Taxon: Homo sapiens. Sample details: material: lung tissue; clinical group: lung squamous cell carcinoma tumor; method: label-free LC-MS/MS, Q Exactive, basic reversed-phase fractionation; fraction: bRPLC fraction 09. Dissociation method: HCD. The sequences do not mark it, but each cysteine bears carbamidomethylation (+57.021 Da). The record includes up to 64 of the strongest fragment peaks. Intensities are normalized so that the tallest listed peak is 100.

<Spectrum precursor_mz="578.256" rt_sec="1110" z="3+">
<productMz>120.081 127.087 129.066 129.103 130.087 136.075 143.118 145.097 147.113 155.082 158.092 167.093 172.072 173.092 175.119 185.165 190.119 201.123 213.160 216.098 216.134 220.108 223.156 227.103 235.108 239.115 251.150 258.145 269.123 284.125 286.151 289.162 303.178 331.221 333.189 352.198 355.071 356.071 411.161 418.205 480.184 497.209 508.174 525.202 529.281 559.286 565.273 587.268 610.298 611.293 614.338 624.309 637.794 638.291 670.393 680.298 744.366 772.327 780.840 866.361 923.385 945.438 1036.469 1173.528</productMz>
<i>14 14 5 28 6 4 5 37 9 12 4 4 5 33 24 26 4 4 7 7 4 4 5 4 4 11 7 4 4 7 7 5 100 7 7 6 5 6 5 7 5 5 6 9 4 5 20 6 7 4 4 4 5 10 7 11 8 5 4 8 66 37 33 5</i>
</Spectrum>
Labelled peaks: y1 (175.119), y2 (303.178), y3 (418.205), y4 (565.273), y5 (680.298), y7 (866.361), y8 (923.385), y9 (1036.469), y10 (1173.528), y10++ (587.268), y11++ (637.794), y14++ (780.840), b2 (173.092), y1-NH3 (158.092), y2-NH3 (286.151), y14-NH3++ (772.327), b2-H2O (155.082), b3-H2O (269.123), a2 (145.097), int NG (172.072), int TN (216.098), int HL-CO (223.156), int TH (239.115), int HL (251.150), int THL (352.198), int GDTH (411.161), imm. F (120.081)
Leading candidate: ATNGDTHLGGEDFDQR, very high, 99%
Mods: none; Calculated mass: 1731.7449 Da; Explained intensity: 61%; Backbone bonds with an ion: 11 of 15; Source protein: Endoplasmic reticulum chaperone BiP (HSPA5, P11021); Position in protein: 246-261; Taxon: Homo sapiens; Residues the ladder does not order: A1-T2, N3-D5, G10-E11